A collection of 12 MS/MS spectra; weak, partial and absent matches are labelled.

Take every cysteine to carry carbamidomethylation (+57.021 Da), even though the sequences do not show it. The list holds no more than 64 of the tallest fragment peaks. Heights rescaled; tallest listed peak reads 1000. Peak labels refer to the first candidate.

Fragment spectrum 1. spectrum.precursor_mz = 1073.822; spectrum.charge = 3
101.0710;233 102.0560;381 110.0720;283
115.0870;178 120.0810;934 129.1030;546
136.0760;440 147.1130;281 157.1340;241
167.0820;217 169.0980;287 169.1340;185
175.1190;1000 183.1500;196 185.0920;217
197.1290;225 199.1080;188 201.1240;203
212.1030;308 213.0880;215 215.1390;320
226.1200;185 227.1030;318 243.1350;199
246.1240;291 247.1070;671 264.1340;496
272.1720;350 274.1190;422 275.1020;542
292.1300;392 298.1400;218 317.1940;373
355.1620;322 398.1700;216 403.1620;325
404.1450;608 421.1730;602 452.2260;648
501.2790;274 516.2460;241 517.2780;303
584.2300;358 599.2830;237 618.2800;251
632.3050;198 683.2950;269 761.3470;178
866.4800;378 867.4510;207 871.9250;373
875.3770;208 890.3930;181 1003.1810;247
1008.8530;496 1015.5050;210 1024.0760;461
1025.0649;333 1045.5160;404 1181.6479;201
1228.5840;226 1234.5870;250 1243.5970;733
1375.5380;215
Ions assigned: 175.12 y(1) | 452.23 y(3) | 292.13 b(2) | 421.17 b(3) | 871.93 y(16)-H3PO4²⁺ | 1243.60 y(23)-H3PO4²⁺ | 274.12 b(2)-H2O | 275.10 b(2)-NH3 | 403.16 b(3)-H2O | 404.15 b(3)-NH3 | 516.25 b(4)-H2O | 618.28 b(5)-NH3 | 101.07 a(1) | 264.13 a(2) | 398.17 internal PNAD | 102.06 Imm-E | 136.08 Imm-Y
First choice: QYELTPNADMSKPSSRPTSPLPS(+79.97)SDYNR at M+1 [speculative, 20%]; else QYELTPNADMSKPSSRPTSPLPSS(+79.97)DYNR at M+1 [speculative, 15%]; else QYELTPNADMSKPSSRPTS(+79.97)PLPSSDYNR at M+1 [speculative, 15%]; else QYELTPNADMSKPS(+79.97)SRPTSPLPSSDYNR at M+1 [speculative, 5%]; else another sequence or form [tentative, 45%]
The site of the modification is ambiguous.
Measured neutral mass: 3218.444 Da (M+1 peak)

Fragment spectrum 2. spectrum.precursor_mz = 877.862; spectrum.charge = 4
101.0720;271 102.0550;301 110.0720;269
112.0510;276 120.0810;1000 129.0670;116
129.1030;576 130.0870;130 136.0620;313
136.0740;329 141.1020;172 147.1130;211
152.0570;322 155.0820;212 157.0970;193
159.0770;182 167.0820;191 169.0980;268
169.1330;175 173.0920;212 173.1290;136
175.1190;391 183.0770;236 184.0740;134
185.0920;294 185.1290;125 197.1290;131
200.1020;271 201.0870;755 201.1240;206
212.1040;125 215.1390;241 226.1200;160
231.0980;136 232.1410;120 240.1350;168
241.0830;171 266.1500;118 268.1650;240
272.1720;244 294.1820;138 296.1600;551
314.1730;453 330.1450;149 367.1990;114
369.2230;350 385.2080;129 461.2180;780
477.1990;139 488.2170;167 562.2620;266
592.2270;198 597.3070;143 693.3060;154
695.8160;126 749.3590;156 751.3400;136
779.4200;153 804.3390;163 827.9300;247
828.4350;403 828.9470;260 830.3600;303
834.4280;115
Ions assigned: 147.11 y(1) | 461.22 y(4) | 562.26 y(5) | 693.31 y(6) | 830.36 y(7) | 695.82 y(12)²⁺ | 201.09 b(2) | 314.17 b(3) | 385.21 b(4) | 129.10 y(1)-H2O | 130.09 y(1)-NH3 | 183.08 b(2)-H2O | 296.16 b(3)-H2O | 367.20 b(4)-H2O | 102.06 a(1) | 173.09 a(2) | 141.10 internal AP-CO | 155.08 internal PG | 169.10 internal AP | 185.13 internal AL | 200.10 internal AQ | 231.10 internal TE | 101.07 Imm-Q | 110.07 Imm-H | 120.08 Imm-F | 136.07 Imm-Y
First choice: EALAPS(+79.97)YEDGESTTEEEAQADNFIHMTPGCK at M+1 [speculative, 25%]; else EALAPSYEDGES(+79.97)TTEEEAQADNFIHMTPGCK at M+1 [speculative, 20%]; else EALAPSY(+79.97)EDGESTTEEEAQADNFIHMTPGCK at M+1 [speculative, 15%]; else EALAPSYEDGESTT(+79.97)EEEAQADNFIHMTPGCK at M+1 [speculative, 15%]; else another sequence or form [speculative, 25%]
The site of the modification is ambiguous.
Measured neutral mass: 3507.419 Da (M+1 peak)

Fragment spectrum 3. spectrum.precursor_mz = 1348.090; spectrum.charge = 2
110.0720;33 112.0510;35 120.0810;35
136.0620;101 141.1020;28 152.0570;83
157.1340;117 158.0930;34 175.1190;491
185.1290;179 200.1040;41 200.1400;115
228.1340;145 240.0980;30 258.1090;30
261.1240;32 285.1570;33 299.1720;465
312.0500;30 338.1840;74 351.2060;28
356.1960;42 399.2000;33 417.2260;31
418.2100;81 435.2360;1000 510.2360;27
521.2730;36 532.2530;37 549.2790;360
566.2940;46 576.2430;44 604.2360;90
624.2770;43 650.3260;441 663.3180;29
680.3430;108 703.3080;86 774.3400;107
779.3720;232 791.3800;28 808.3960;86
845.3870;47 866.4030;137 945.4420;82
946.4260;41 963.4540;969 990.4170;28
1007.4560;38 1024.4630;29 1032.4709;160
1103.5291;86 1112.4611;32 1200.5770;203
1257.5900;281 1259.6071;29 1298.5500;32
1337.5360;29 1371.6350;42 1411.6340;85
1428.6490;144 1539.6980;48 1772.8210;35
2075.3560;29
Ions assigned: 175.12 y(1) | 338.18 y(2) | 435.24 y(3) | 549.28 y(4) | 650.33 y(5) | 779.37 y(6) | 866.40 y(7) | 963.45 y(8) | 1298.55 y(11) | 185.13 b(2) | 299.17 b(3) | 158.09 y(1)-NH3 | 417.23 y(3)-H2O | 418.21 y(3)-NH3 | 532.25 y(4)-NH3 | 945.44 y(8)-H2O | 946.43 y(8)-NH3 | 1032.47 y(9)-H3PO4 | 1200.58 y(11)-H3PO4 | 1257.59 y(12)-H3PO4 | 1371.64 y(13)-H3PO4 | 1428.65 y(14)-H3PO4 | 566.29 b(6)-NH3 | 680.34 b(7)-NH3 | 808.40 b(8)-NH3 | 1024.46 b(10)-NH3 | 157.13 a(2) | 200.14 internal LN-CO | 228.13 internal LN | 240.10 internal EQ-H2O | 258.11 internal EQ | 261.12 internal PY | 285.16 internal NLG | 399.20 internal NLGN
First choice: ALNLGNNQSEQGNGPAS(+79.97)PSETNPYR [firm, 99%]
PTMs: phosphorylation on S17
Intensity explained: 82%
Protein: GYF domain-containing protein (NCU09657, Q7S266)
Measured neutral mass: 2694.165 Da

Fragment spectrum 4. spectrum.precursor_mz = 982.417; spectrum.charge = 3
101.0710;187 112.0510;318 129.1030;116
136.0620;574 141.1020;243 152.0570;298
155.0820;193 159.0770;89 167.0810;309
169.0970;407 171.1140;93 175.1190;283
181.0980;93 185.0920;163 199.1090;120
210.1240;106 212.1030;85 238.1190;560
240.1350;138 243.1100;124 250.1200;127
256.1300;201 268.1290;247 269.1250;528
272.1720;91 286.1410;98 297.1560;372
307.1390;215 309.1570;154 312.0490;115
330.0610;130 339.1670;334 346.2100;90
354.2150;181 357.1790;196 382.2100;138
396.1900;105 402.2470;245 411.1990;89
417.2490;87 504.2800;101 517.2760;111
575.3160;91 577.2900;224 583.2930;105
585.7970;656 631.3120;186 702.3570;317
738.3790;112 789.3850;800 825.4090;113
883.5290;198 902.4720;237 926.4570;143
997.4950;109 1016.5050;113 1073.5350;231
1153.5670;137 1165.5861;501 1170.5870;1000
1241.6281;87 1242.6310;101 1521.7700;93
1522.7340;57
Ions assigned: 175.12 y(1) | 402.25 y(3) | 517.28 y(4) | 631.31 y(5) | 702.36 y(6) | 789.39 y(7) | 902.47 y(8) | 1016.51 y(9) | 1073.54 y(10) | 1170.59 y(11) | 585.80 y(11)²⁺ | 1241.63 y(12) | 185.09 b(2) | 256.13 b(3) | 357.18 b(4) | 1153.57 y(11)-NH3 | 577.29 y(11)-NH3²⁺ | 167.08 b(2)-H2O | 238.12 b(3)-H2O | 339.17 b(4)-H2O | 141.10 internal PA-CO | 155.08 internal PG | 159.08 internal SA | 169.10 internal PA | 243.11 internal NGA | 269.13 internal PGN | 382.21 internal PGNL | 1242.63 y(12) isotope
First choice: PSATTAS(+79.97)TNGANGASAS(+79.97)PAPGNLSANDNIR at M+1 [speculative, 25%]; else PSATTASTN(+0.98)GANGAS(+79.97)AS(+79.97)PAPGNLSANDNIR [speculative, 15%]; else PSATTASTNGAN(+0.98)GAS(+79.97)AS(+79.97)PAPGNLSANDNIR [speculative, 15%]; else PSATTAST(+79.97)NGANGASAS(+79.97)PAPGNLSANDNIR at M+1 [speculative, 10%]; else another sequence or form [speculative, 35%]
Measured neutral mass: 2944.229 Da (M+1 peak)

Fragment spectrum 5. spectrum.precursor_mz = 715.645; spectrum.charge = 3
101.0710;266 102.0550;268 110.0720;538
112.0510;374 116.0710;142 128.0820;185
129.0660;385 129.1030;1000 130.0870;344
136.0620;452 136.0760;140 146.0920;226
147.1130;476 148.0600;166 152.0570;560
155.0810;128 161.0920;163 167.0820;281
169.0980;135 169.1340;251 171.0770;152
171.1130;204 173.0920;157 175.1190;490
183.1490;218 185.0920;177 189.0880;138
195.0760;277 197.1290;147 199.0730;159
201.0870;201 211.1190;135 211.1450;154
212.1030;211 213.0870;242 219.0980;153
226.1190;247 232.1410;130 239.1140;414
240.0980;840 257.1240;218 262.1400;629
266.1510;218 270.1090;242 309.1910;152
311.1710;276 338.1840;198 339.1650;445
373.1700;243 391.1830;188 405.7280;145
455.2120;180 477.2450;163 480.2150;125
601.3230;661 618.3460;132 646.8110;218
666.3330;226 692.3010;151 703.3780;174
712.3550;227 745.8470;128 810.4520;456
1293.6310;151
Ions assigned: 147.11 y(1) | 262.14 y(2) | 391.18 y(3) | 601.32 y(5) | 646.81 y(11)²⁺ | 257.12 b(2) | 129.10 y(1)-H2O | 130.09 y(1)-NH3 | 373.17 y(3)-H2O | 712.36 y(6)-NH3 | 745.85 y(13)-H3PO4²⁺ | 239.11 b(2)-H2O | 240.10 b(2)-NH3 | 338.18 b(3)-H2O | 339.17 b(3)-NH3 | 101.07 a(1) | 455.21 internal PLED | 692.30 internal PDDHVQ | 102.06 Imm-E | 110.07 Imm-H
First choice: QQVAES(+79.97)EPDDHVQPLEDK at M+1 [good, 90%]
PTMs: phosphorylation on S6
Intensity explained: 44%
Protein: Short-chain dehydrogenase/reductase SDR (NCU03893, Q7RZD4)
Measured neutral mass: 2143.913 Da (M+1 peak)

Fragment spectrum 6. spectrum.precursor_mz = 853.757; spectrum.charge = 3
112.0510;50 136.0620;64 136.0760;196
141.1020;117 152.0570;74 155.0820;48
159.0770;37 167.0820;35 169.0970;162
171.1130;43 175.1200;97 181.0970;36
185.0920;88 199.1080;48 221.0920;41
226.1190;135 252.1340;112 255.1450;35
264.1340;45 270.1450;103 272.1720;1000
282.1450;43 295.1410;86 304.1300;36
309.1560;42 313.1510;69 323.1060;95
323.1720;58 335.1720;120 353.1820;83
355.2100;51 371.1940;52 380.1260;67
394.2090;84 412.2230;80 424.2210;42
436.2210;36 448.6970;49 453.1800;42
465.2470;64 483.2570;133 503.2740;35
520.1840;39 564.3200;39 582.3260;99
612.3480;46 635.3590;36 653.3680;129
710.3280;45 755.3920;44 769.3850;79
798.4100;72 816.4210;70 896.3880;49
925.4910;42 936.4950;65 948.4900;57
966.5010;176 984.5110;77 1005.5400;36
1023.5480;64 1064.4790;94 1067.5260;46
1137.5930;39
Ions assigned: 175.12 y(1) | 272.17 y(2) | 896.39 y(8) | 448.70 y(8)²⁺ | 1064.48 y(10) | 155.08 b(2) | 226.12 b(3) | 313.15 b(4) | 412.22 b(5) | 483.26 b(6) | 582.33 b(7) | 653.37 b(8) | 1023.55 b(12) | 255.15 y(2)-NH3 | 355.21 y(3)-H3PO4 | 798.41 y(8)-H3PO4 | 966.50 y(10)-H3PO4 | 295.14 b(4)-H2O | 394.21 b(5)-H2O | 465.25 b(6)-H2O | 564.32 b(7)-H2O | 1005.54 b(12)-H2O | 141.10 internal AP-CO | 159.08 internal AS | 169.10 internal AP | 171.11 internal VA | 181.10 internal PT-H2O | 199.11 internal PT | 252.13 internal APT-H2O | 270.15 internal APT | 371.19 internal APTT
First choice: PGASVAVAPTTAPATTTPAPTSAST(+79.97)PR at M+1 [good, 95%]
PTMs: phosphorylation on T25
Intensity explained: 63%
Protein: C2H2 finger domain-containing protein (NCU06503, U9W2T4)
Measured neutral mass: 2558.249 Da (M+1 peak)

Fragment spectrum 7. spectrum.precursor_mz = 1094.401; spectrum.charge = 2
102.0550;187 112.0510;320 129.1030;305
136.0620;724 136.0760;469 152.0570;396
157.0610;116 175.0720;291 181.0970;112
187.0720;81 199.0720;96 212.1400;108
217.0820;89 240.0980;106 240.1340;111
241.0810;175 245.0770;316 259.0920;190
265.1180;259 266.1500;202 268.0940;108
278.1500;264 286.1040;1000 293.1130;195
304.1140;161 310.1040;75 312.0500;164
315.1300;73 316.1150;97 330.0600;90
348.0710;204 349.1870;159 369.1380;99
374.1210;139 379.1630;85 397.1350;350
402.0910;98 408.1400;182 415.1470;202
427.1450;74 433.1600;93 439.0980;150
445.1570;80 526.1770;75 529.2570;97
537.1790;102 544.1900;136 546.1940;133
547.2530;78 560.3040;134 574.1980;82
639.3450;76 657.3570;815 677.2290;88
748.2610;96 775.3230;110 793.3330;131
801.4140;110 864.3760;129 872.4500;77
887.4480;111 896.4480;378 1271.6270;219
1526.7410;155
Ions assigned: 402.09 y(3) | 293.11 b(2) | 408.14 b(3) | 537.18 b(4) | 793.33 b(6) | 864.38 b(7) | 175.07 y(2)-H3PO4 | 304.11 y(3)-H3PO4 | 433.16 y(4)-H3PO4 | 677.23 y(6)-H3PO4 | 748.26 y(7)-H3PO4 | 775.32 b(6)-H2O | 265.12 a(2) | 102.06 Imm-E | 136.08 Imm-Y
First choice: YEDEKQAYNAEADEEESS(+79.97) at M+1 [fair, 80%]; else YEDEKQAYNAEADEEES(+79.97)S at M+1 [speculative, 15%]
The site of the modification is ambiguous.
Protein: Non-histone chromosomal protein 6 (nhp-1, Q7S045)
Measured neutral mass: 2186.787 Da (M+1 peak)

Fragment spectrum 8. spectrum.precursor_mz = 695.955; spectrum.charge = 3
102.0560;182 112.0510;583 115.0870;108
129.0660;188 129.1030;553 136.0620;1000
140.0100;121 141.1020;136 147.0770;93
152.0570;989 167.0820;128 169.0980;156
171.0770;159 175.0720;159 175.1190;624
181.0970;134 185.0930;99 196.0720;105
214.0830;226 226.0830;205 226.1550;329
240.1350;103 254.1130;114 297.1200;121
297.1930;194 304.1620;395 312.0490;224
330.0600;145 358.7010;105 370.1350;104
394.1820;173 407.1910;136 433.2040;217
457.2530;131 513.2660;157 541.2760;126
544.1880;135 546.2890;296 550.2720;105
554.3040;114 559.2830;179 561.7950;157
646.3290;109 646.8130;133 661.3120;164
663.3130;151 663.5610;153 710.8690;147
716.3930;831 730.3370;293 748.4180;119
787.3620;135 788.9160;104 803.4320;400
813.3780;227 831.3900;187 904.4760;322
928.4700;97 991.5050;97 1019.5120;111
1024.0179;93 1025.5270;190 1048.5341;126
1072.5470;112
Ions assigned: 175.12 y(1) | 304.16 y(2) | 433.20 y(3) | 546.29 y(4) | 661.31 y(5) | 226.16 b(2) | 297.19 b(3) | 730.34 y(6)-H3PO4 | 831.39 y(7)-H3PO4 | 102.06 Imm-E
First choice: PKAPTDDDESTTS(+79.97)DIEER [good, 85%]; else PKAPTDDDESTT(+79.97)SDIEER [speculative, 5%]
The site of the modification is ambiguous.
PTMs: phosphorylation on S13
Intensity explained: 21%
Protein: Nucleosome assembly protein (naf-1, F5HGC3)
Measured neutral mass: 2084.843 Da

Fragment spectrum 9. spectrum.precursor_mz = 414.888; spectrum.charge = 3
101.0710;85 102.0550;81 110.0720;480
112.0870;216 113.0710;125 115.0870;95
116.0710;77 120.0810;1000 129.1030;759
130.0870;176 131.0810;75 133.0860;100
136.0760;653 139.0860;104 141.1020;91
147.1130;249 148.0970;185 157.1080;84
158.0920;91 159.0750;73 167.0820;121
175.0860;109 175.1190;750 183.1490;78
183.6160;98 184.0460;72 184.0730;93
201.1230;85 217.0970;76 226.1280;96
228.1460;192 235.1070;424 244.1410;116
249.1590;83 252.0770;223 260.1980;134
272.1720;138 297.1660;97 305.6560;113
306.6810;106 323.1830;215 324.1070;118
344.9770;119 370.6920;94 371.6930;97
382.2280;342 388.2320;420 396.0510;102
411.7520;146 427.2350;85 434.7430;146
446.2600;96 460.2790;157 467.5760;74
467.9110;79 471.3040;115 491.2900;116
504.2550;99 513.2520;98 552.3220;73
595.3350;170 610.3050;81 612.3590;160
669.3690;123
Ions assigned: 175.12 y(1) | 272.17 y(2) | 612.36 y(5) | 306.68 y(5)²⁺ | 411.75 y(7)²⁺ | 460.28 y(8)²⁺ | 324.11 b(2) | 157.11 y(1)-H2O | 158.09 y(1)-NH3 | 595.34 y(5)-NH3 | 226.13 b(2)-H3PO4 | 323.18 b(3)-H3PO4 | 382.23 p-H3PO4³⁺ | 112.09 Imm-R-NH3
First choice: RS(+79.97)PPLPSRPR [firm, 99%]
PTMs: phosphorylation on S2
Intensity explained: 25%
Protein: Actin cytoskeleton-regulatory complex protein SLA1 (NCU02978, V5IRG8)
Measured neutral mass: 1241.642 Da

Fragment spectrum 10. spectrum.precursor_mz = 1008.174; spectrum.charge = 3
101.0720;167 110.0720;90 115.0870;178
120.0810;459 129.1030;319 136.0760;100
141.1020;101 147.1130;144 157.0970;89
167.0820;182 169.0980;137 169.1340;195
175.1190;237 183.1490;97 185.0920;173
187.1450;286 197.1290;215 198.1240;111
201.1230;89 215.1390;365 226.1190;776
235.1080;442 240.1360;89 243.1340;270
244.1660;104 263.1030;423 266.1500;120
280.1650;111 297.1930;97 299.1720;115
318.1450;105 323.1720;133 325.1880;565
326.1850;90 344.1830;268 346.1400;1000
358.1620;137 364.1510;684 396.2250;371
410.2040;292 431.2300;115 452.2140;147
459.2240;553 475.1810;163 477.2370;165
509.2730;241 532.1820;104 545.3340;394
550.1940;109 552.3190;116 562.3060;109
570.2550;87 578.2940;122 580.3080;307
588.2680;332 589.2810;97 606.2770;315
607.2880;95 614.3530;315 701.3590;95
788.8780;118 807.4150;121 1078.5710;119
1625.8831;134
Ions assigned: 147.11 y(1) | 545.33 y(5) | 263.10 b(2) | 364.15 b(3) | 477.24 b(4) | 606.28 b(5) | 129.10 y(1)-H2O | 614.35 y(6)-H3PO4 | 1625.88 y(16)-H3PO4 | 346.14 b(3)-H2O | 459.22 b(4)-H2O | 588.27 b(5)-H2O | 235.11 a(2) | 299.17 internal QVA | 325.19 internal PQV | 344.18 internal TIE | 396.23 internal PQVA | 410.20 internal PSPQ | 509.27 internal PSPQV | 580.31 internal PSPQVA | 101.07 Imm-Q | 120.08 Imm-F
First choice: DFTIEIPSPQVAPTTNGVNTVKS(+79.97)PSTLK at M+1 [fair, 80%]; else another sequence or form [speculative, 20%]
Measured neutral mass: 3021.500 Da (M+1 peak)

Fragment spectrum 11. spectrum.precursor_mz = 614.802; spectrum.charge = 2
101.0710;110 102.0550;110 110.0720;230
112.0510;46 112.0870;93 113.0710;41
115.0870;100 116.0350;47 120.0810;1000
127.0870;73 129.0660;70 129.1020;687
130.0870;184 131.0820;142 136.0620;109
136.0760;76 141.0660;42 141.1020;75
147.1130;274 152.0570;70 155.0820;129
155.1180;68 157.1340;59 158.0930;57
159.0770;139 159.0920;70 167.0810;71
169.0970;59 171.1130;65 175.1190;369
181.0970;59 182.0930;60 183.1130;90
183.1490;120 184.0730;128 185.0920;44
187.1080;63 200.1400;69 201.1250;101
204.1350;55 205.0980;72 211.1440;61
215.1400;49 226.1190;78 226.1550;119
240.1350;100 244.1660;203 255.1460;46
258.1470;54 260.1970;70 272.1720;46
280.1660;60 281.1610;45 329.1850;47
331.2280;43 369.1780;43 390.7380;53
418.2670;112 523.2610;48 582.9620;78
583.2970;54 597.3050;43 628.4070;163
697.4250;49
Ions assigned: 147.11 y(1) | 260.20 y(2) | 418.27 y(4) | 628.41 y(6) | 129.07 b(2) | 129.10 y(1)-H2O | 130.09 y(1)-NH3 | 697.43 y(7)-H3PO4 | 101.07 a(2) | 120.08 Imm-F
First choice: GAFGTS(+79.97)PISALK [good, 90%]; else GAFGT(+79.97)SPISALK [speculative, 10%]
The site of the modification is ambiguous.
PTMs: phosphorylation on S6
Intensity explained: 38%
Protein: Autophagy-related protein 13 (NCU04840, Q7S6J5)
Measured neutral mass: 1227.589 Da

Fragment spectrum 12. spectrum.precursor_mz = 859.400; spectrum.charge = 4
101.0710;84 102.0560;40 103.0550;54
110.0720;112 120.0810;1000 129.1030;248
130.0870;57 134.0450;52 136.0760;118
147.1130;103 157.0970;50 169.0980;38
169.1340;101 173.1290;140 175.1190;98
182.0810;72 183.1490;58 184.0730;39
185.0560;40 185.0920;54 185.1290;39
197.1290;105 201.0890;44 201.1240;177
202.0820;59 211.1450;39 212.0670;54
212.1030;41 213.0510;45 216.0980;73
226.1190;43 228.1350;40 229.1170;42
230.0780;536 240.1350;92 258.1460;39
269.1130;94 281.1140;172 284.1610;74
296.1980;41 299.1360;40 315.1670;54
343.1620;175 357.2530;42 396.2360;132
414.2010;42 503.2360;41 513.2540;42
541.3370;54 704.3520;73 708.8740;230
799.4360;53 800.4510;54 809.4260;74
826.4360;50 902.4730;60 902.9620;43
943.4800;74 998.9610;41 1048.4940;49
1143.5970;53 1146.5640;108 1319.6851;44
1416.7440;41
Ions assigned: 175.12 y(1) | 513.25 y(4) | 230.08 b(2) | 343.16 b(3) | 414.20 b(4) | 998.96 y(18)-H3PO4²⁺ | 1048.49 y(19)-H3PO4²⁺ | 1146.56 y(21)-H3PO4²⁺ | 212.07 b(2)-H2O | 213.05 b(2)-NH3 | 202.08 a(2) | 315.17 a(3) | 296.20 internal PVV | 101.07 Imm-Q | 102.06 Imm-E | 110.07 Imm-H
First choice: DNIASQ(+0.98)TSILPVVEEAAEGRS(+79.97)STEQQVHNSR at M+1 [speculative, 30%]; else DNIASQTSILPVVEEAAEGRSS(+79.97)TEQQVHNSR at M+2 [speculative, 20%]; else DNIASQTSILPVVEEAAEGRS(+79.97)STEQQVHNSR at M+2 [speculative, 20%]; else DNIASQTSILPVVEEAAEGRSST(+79.97)EQQVHNSR at M+2 [speculative, 15%]; else another sequence or form [speculative, 15%]
Protein: 1-phosphatidylinositol-4-phosphate 5-kinase (mss4, Q7S575)
Measured neutral mass: 3433.571 Da (M+1 peak)

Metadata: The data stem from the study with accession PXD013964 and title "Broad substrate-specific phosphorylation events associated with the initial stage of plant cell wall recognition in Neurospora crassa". The origin of the sample is Neurospora crassa. Digestion enzyme: trypsin. MS/MS acquired on Q Exactive.